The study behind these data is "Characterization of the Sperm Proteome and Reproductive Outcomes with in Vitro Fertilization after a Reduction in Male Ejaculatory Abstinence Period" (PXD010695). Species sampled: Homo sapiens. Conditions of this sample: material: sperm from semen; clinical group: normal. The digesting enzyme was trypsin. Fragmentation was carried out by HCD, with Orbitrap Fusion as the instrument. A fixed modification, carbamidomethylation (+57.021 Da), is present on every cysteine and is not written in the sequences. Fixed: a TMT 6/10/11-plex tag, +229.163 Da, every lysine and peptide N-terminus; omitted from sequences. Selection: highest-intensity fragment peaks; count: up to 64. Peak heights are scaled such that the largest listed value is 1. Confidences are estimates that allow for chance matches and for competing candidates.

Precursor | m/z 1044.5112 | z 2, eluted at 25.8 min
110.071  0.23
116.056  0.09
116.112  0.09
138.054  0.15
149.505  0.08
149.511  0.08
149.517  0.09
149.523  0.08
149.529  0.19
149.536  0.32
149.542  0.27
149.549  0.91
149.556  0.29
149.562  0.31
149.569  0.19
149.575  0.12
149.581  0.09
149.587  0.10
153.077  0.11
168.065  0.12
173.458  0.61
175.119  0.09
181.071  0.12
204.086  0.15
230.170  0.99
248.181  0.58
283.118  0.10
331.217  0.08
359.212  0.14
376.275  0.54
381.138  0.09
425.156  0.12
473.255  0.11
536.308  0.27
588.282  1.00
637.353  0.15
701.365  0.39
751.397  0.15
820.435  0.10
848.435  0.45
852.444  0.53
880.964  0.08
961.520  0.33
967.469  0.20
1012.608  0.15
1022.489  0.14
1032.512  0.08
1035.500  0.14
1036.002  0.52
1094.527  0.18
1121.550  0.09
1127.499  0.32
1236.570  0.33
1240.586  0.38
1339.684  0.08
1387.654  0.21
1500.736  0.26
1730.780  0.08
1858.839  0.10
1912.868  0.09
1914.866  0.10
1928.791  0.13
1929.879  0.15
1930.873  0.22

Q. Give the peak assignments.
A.
376.28 y1
536.31 y2
637.35 y3
751.40 y4
852.44 y5
967.47 y6
1127.50 y7
1240.59 y8
1387.65 y9
1500.74 y10
359.21 b1
473.26 b2
588.28 b3
701.37 b4
848.44 b5
961.52 b6
1121.55 b7
1236.57 b8
331.22 a1
820.44 a5
1035.50 p-H2O 2+
1036.00 p-NH3 2+
230.17 tag ion

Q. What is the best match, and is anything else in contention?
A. ENDLFLCDTNTCK 99%

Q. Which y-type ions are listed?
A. y1, y2, y3, y4, y5, y6, y7, y8, y9 and y10.